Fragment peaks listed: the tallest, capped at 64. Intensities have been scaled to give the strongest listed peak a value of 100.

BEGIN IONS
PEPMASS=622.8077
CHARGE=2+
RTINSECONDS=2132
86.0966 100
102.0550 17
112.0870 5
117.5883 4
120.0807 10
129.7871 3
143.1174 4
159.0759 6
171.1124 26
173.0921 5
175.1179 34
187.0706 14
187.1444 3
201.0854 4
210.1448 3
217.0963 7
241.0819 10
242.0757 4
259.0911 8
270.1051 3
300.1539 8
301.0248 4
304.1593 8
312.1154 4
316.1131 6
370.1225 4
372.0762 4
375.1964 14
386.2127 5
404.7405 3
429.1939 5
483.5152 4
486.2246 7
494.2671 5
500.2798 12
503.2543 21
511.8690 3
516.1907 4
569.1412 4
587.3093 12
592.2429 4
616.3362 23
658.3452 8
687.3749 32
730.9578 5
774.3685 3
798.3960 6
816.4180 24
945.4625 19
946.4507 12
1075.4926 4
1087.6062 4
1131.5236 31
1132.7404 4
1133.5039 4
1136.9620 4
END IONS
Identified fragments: 175.12 [y(1) +R], 304.16 [y(2) +E], 375.20 [y(3) +A], 503.25 [y(4) +Q], 616.34 [y(5) +L], 687.37 [y(6) +A], 816.42 [y(7) +E], 945.46 [y(8) +E], 1131.52 [y(10) +GE], 171.11 [b(2) +IG], 300.15 [b(3) +E], 429.19 [b(4) +E], 486.22 [y(4)-NH3], 798.40 [y(7)-H2O], 143.12 [a(2)], 159.08 [internal GE-CO], 173.09 [internal EA-CO], 187.07 [internal GE], 201.09 [internal EA], 241.08 [internal EE-H2O], 259.09 [internal EE], 316.11 [internal GEE], 86.10 [immonium L/I], 102.06 [immonium E], 112.09 [immonium R-NH3]
Likeliest peptide: IGEEEALQAER
Est. probability: 0.99
Molecular formula: C51H85N15O21 | Matched intensity: 74% | Cleavages seen: 10 of 10 | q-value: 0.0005 | Protein's organism: Nitrospira moscoviensis | Measured neutral mass: 1243.601 Da | Stretches of unproven order: none

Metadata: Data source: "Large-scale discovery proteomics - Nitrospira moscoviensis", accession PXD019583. Organism of origin: Nitrospira moscoviensis. Sample conditions: run type: fraction series; strain: M-1; genome: NZ_CP011801.1; material: cells; medium: NOB mineral salts medium with nitrite; setting: membrane bioreactor, steady state; extract: soluble protein fraction, high pH reversed-phase fractionated; fraction: high pH fraction 1. Digest: trypsin. These spectra were measured on Q Exactive.